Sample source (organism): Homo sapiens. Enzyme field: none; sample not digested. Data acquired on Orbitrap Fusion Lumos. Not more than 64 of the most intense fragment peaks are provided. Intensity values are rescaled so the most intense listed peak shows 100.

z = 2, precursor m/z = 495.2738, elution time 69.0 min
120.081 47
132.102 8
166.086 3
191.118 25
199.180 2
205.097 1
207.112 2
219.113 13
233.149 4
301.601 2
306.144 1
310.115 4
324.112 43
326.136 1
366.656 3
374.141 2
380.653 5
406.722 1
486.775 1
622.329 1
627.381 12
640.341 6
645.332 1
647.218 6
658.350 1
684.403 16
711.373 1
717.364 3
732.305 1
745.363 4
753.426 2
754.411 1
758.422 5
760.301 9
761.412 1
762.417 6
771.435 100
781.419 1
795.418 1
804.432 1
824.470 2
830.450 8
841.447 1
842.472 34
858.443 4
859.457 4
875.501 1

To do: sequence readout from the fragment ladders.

The 2+ precursor at m/z 495.2738 corresponds to a neutral mass of 988.533 Da.

y series from the C-terminal end, starting value H2O + H+ (19.018):
y1 132.102: +113.084 = L/I
y(n) 627.381: +495.279 = unidentified residues
y(n) 684.403: +57.022 = G
y(n) 771.435: +87.032 = S
y(n) 842.472: +71.037 = A
What is left from the last y ion to MH+: 147.07 = F

With a proton (1.007) as the starting point, the b ladder from the N-terminus reads:
b2 219.113: +218.106 = tentatively A + F, order unknown
b3 306.144: +87.031 = S
b(n) 745.363: +439.219 = unidentified residues
b(n) 858.443: +113.080 = L/I
Gap from the last b ion to MH+ - H2O: 113.09 = L/I

Joining the ladders at b 745.363 and y 627.381: 382.20 = unidentified residues

Together the steps give FASG<gap 382.20>LL, with each open stretch written as its mass. L = Leu or Ile.

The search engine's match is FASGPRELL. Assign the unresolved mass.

382.20 = PRE (calculated 382.196)
Whole peptide: calculated 988.534 Da, measured 988.533.

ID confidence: almost certain
Peak identities: 120.08 is Imm-F, 132.10 is y1, 191.12 is a2, 219.11 is b2, 306.14 is b3, 627.38 is y5, 684.40 is y6, 717.36 is a7, 745.36 is b7, 753.43 is y7-H2O, 754.41 is y7-NH3, 771.44 is y7, 830.45 is a8, 842.47 is y8, 858.44 is b8